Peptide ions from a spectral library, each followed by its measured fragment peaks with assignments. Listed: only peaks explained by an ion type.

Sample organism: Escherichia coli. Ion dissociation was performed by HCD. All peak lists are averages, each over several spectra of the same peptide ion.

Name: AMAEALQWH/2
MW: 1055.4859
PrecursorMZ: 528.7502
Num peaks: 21
156.077 62 y1
159.092 16 W immonium
175.090 100 a2
203.085 65 b2
272.124 29 internal AEA
274.123 14 b3
313.188 19 internal ALQ
324.147 14 y2-H2O
332.128 4 internal MAE
342.156 60 y2
385.207 9 internal AEAL
442.229 5 internal EALQ
452.203 12 y3-H2O
453.188 22 y3-NH3
470.216 10 y3
499.269 5 internal ALQW
583.300 14 y4
654.337 25 y5
765.366 7 y6-H2O
783.377 8 y6
854.416 16 y7
Estimated confidence: 0.99

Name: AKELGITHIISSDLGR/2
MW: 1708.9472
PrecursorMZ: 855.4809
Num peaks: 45
175.120 22 y1
200.140 25 b2
201.125 8 internal IS
215.140 6 internal IT
229.120 8 internal DL
232.142 6 y2
251.151 4 internal HI
286.142 9 internal DLG
300.157 7 internal ELG
311.173 13 b3-H2O
329.184 25 b3
345.226 71 y3
413.242 5 internal ELGI
414.274 6 a4
442.269 13 b4
460.255 4 y4
499.287 16 b5
547.288 9 y5
549.802 5 y10++
584.380 11 a6
612.376 24 b6
634.319 38 y6
634.855 12 y12++
691.398 29 y13++
695.414 5 b7-H2O
713.423 11 b7
746.914 13 y14-H2O++
747.405 68 y7
755.919 31 y14++
819.968 10 y15++
822.487 5 a8
832.471 5 b8-H2O
846.483 21 parent-H2O++
850.475 25 b8
860.488 43 y8
935.567 7 a9
963.568 26 b9
997.546 66 y9
1076.653 14 b10
1098.596 100 y10
1211.680 21 y11
1268.703 64 y12
1365.748 21 b13
1381.788 23 y13
1510.835 11 y14
Estimated confidence: 0.99

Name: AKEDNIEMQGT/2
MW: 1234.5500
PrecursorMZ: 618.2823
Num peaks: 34
86.097 87 L/I immonium
101.071 41 Q immonium
102.055 33 y1-H2O
104.053 58 M immonium
120.066 46 y1
159.076 100 y2-H2O
177.087 41 y2
200.139 29 b2
287.134 35 y3-H2O
288.117 7 y3-NH3
301.183 7 a3
305.146 19 y3
311.169 6 b3-H2O
329.181 13 b3
359.119 9 internal EDN
373.177 8 internal KED
374.172 7 internal IEM
418.173 8 y4-H2O
419.160 10 y4-NH3
436.182 7 y4
444.211 11 b4
541.225 9 b5-NH3
547.215 6 y5-H2O
558.251 12 b5
609.275 9 parent-H2O++
643.345 9 a6
654.310 10 b6-NH3
671.334 31 b6
782.369 11 b7-H2O
783.362 10 b7-H2O M+1
800.378 53 b7
914.382 8 b8-NH3
931.416 24 b8
1059.479 18 b9
Estimated confidence: 0.99